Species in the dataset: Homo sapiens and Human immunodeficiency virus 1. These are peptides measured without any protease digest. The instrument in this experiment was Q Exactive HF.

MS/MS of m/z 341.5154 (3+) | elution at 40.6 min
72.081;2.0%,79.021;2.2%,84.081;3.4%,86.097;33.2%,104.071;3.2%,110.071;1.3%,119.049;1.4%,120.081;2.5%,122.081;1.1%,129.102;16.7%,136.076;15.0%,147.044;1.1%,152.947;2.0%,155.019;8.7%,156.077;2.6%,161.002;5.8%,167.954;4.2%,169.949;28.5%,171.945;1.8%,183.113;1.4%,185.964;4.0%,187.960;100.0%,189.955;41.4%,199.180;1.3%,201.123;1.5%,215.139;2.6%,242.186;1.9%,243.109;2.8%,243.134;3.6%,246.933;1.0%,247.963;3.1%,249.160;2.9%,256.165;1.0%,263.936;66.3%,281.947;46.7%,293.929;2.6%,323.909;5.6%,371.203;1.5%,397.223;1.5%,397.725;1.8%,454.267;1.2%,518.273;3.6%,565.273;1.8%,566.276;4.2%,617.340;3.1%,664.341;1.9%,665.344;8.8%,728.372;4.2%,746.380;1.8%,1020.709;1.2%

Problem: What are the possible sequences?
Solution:
1. YIEVFKSH, probability 99%

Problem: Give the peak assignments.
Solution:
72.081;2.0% [Imm-V],79.021;2.2% [?],84.081;3.4% [Imm-K-NH3],86.097;33.2% [Imm-L/I],104.071;3.2% [?],110.071;1.3% [Imm-H],119.049;1.4% [?],120.081;2.5% [Imm-F],122.081;1.1% [?],129.102;16.7% [?],136.076;15.0% [Imm-Y],147.044;1.1% [?],152.947;2.0% [?],155.019;8.7% [?],156.077;2.6% [y1],161.002;5.8% [?],167.954;4.2% [?],169.949;28.5% [?],171.945;1.8% [?],183.113;1.4% [?],185.964;4.0% [?],187.960;100.0% [?],189.955;41.4% [?],199.180;1.3% [?],201.123;1.5% [?],215.139;2.6% [?],242.186;1.9% [?],243.109;2.8% [y2],243.134;3.6% [?],246.933;1.0% [?],247.963;3.1% [?],249.160;2.9% [a2],256.165;1.0% [?],263.936;66.3% [?],281.947;46.7% [?],293.929;2.6% [?],323.909;5.6% [?],371.203;1.5% [y3],397.223;1.5% [?],397.725;1.8% [?],454.267;1.2% [?],518.273;3.6% [y4],565.273;1.8% [?],566.276;4.2% [?],617.340;3.1% [y5],664.341;1.9% [?],665.344;8.8% [?],728.372;4.2% [y6-H2O],746.380;1.8% [y6],1020.709;1.2% [?]